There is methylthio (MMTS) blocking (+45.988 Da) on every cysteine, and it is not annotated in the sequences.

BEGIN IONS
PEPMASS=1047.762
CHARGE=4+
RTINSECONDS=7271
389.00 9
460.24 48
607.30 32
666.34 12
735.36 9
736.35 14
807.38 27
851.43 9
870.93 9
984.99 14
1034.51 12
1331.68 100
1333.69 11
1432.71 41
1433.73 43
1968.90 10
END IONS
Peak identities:
mz,ion
460.24,y4
607.30,y5
736.35,y6
807.38,y7
1034.51,y9
1331.68,y12
666.34,y12^2
1432.71,y13
851.43,b8
1433.73,y13 M+1
Sequence: VQGTHTVQSSTQEDKILDGDTSNSQVTPSLNIAEFPTDK
Match confidence: 0.60
Close rivals: other (0.40)
Precursor neutral mass: 4187.019 Da

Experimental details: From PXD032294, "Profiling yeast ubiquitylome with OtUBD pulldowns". Organism of origin: Saccharomyces cerevisiae. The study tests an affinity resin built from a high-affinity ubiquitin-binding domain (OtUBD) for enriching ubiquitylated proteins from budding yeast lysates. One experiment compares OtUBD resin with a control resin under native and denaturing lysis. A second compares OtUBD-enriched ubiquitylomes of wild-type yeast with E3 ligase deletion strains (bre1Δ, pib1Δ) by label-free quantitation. Experimental condition: material: whole cell lysate, affinity pulldown eluate; medium: YPD; time: mid-exponential phase. Cleavage enzyme: trypsin. Instrument of acquisition: Q Exactive.